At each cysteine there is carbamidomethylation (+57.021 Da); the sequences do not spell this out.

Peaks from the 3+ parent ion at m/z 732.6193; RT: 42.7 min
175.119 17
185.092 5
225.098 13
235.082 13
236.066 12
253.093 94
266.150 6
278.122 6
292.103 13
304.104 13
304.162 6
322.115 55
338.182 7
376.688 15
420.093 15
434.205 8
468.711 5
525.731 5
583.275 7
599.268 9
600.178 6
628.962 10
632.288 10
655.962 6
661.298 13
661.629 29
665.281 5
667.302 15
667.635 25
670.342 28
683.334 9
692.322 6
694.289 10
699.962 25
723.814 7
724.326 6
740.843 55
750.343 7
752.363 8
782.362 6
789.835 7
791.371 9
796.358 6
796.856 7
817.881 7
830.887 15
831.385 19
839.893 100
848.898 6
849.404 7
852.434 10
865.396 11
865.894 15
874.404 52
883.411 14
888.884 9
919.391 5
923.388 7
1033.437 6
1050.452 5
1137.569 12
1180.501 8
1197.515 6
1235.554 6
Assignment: DHS[Phospho]PTPSVFNS[Phospho]DEERYR (confidence 0.99)
Elemental formula: C86H128N26O38P2 | Precursor mass error: +0.1 ppm | Matched intensity: 52% | Backbone bonds with an ion: 7 of 16 | Measured neutral mass: 2194.836 Da
Matched peaks: y1 = 175.119, y2 = 338.182, y5 = 752.363, y5++ = 376.688, y6++ = 434.205, y12++ = 789.835, y14++ = 888.884, b2 = 253.093, b3 = 420.093, y7-H3PO4++ = 468.711, y8-H3PO4 = 1050.452, y8-H3PO4++ = 525.731, y9-H3PO4++ = 599.268, y11-H3PO4++ = 692.322, y12-H3PO4++ = 740.843, y13-H3PO4++ = 791.371, y14-H3PO4++ = 839.893, y15-H3PO4++ = 923.388, b2-H2O = 235.082, b3-H3PO4 = 322.115, b5-H2O = 600.178, a2 = 225.098, parent-H3PO4+++ = 699.962, internal PS = 185.092

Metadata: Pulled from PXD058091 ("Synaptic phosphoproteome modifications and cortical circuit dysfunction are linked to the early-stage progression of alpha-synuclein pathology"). The sample originates from Mus musculus. The sample was digested using trypsin. The spectra come from Orbitrap Fusion Lumos, and fragmentation was by HCD.